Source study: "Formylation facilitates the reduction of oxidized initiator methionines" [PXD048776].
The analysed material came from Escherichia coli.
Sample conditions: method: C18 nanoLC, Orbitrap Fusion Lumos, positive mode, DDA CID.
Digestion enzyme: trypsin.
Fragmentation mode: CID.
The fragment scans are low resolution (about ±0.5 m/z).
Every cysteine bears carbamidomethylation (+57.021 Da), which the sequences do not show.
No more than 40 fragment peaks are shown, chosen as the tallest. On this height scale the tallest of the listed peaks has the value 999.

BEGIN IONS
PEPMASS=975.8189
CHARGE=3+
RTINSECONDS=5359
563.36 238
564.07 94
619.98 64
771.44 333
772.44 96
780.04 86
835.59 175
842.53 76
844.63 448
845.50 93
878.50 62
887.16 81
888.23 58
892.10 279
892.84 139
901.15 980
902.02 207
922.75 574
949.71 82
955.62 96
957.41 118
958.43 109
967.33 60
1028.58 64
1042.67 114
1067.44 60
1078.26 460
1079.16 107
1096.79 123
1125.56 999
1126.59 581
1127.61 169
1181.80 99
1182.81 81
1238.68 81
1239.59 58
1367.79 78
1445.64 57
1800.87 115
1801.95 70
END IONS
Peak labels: 771.44 -> y7; 842.53 -> y8 +A; 957.41 -> y9 +D; 1028.58 -> y10 +A; 1125.56 -> y11 +P; 563.36 -> y11++; 1238.68 -> y12 +L; 1367.79 -> y13 +E; 1096.79 -> y21++; 1181.80 -> y23++ +GI; 1445.64 -> b14; 780.04 -> b15++ +I; 844.63 -> b16++ +E; 1800.87 -> b17 +L; 901.15 -> b17++; 949.71 -> b18++ +P; 1042.67 -> b20++ +AD; 1078.26 -> b21++ +A; 835.59 -> b16-H2O++; 892.10 -> b17-H2O++ or y26-H2O+++; 772.44 -> y7 13C; 1239.59 -> y12 13C; 1801.95 -> b17 13C
Peptide: SFSELGISDDHSGIIELPADAPIGTDIR
Certainty: probable, 90%
Modifications: none | Error: -1.9 ppm | Share of listed intensity explained: 66% | Backbone bonds with an ion: 10 of 27 | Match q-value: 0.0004